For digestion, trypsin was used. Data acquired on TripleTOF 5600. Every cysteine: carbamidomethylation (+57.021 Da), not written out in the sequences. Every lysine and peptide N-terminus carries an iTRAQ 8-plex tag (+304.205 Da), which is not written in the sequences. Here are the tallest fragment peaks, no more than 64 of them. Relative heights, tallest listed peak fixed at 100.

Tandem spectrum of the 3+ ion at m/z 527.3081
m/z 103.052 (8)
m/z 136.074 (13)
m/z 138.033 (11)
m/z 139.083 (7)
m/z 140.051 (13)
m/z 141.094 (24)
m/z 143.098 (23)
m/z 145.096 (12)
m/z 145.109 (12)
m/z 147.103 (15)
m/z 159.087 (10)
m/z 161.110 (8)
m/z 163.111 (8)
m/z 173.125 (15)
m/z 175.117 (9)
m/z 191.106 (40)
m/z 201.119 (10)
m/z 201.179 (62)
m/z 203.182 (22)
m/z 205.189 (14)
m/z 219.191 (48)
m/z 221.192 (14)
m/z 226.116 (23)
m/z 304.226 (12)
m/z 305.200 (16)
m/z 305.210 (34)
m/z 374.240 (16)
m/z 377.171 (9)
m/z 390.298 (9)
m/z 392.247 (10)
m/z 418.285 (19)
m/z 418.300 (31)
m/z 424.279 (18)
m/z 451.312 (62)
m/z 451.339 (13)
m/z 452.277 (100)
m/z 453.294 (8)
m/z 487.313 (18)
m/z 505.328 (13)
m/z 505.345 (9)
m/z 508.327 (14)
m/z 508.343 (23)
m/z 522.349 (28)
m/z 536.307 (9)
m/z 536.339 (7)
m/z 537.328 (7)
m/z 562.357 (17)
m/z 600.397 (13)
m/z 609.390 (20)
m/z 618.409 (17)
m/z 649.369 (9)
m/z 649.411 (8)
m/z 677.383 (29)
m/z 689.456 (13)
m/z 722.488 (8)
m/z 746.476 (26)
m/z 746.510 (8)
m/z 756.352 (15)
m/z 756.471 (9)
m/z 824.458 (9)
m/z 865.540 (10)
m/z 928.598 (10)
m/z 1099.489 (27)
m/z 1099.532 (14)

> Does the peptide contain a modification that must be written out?
None.

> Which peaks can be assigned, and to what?
451.312 → y1
508.343 → y2
609.390 → y3
305.200 → y3^2
452.277 → b1
677.383 → b3
824.458 → b4
424.279 → a1
305.210 → tag ion

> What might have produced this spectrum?
FPQFFTGK - 0.99

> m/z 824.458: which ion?
mz=824.458; ion=b4; description=the first 4 residues (FPQF), charge 1+